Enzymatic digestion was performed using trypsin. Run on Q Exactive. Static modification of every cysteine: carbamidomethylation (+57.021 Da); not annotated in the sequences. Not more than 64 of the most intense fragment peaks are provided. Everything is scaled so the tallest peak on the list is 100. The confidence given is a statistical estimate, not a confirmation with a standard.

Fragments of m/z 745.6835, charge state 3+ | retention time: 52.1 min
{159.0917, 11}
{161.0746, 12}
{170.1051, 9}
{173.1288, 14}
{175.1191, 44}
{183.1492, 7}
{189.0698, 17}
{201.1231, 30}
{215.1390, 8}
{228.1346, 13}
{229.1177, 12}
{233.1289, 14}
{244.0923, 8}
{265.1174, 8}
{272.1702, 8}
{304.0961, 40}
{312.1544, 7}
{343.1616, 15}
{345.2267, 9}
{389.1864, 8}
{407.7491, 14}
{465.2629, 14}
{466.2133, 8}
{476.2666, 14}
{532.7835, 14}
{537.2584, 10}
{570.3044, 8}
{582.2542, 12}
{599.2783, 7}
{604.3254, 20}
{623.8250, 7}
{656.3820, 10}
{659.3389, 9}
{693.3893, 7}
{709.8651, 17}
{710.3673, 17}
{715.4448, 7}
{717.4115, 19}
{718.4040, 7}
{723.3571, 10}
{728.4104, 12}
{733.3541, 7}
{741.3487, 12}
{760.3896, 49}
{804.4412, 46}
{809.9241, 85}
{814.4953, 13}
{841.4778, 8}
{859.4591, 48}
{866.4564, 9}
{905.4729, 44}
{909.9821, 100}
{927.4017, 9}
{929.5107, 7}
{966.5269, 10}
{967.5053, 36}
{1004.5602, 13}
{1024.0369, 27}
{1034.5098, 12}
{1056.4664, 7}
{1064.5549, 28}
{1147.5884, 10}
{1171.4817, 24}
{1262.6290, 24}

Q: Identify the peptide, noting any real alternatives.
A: AAWHAGFGEEDPYSLQMGLR
How sure: 99%

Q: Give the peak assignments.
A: 804.4412 y(7); 175.1191 y(1); 967.5053 y(8); 1064.5549 y(9); 1171.4817 b(11); 604.3254 y(5); 717.4115 y(6); 532.7835 y(9)++; 476.2666 y(4); 741.3487 b(7); 159.0917 immonium W; 537.2584 b(5); 345.2267 y(3); 1056.4664 b(10)

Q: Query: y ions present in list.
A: y1, y3, y4, y5, y6, y7, y8 and y9.

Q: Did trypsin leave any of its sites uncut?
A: Zero.